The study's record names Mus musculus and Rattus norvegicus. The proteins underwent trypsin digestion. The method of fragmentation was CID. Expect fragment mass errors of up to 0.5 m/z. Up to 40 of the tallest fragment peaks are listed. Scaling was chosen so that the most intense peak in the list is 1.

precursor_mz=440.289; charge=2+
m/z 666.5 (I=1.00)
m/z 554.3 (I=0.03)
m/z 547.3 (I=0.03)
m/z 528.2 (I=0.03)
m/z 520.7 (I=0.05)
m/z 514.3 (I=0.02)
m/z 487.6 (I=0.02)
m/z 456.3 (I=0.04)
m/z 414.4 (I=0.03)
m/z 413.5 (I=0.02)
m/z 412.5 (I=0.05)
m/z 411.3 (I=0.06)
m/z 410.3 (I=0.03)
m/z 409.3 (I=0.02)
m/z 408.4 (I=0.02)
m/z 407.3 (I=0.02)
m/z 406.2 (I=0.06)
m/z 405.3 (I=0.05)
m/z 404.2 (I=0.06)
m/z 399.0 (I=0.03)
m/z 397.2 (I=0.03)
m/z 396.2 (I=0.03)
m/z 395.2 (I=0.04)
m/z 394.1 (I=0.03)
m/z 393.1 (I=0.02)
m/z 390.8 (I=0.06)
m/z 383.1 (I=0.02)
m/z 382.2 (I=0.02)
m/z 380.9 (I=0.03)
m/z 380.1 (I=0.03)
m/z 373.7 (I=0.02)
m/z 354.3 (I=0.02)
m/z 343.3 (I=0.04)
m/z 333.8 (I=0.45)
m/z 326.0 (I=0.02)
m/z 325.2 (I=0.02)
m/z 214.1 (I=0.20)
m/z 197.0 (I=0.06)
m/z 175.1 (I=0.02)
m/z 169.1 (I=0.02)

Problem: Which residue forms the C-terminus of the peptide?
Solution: Lysine, symbol K.

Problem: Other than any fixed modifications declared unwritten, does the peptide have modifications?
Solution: No modification to report.

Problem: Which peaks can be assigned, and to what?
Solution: {"343.3": "y3 +PVK", "456.3": "y4 +L", "666.5": "y6 +PI", "333.8": "y6 2+", "214.1": "b2 +VN", "197.0": "b2-NH3", "406.2": "b4-H2O"}

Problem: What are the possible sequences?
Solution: VNPILPVK
Conf.: highly likely

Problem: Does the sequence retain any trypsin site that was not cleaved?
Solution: There are none.

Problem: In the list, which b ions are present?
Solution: b2.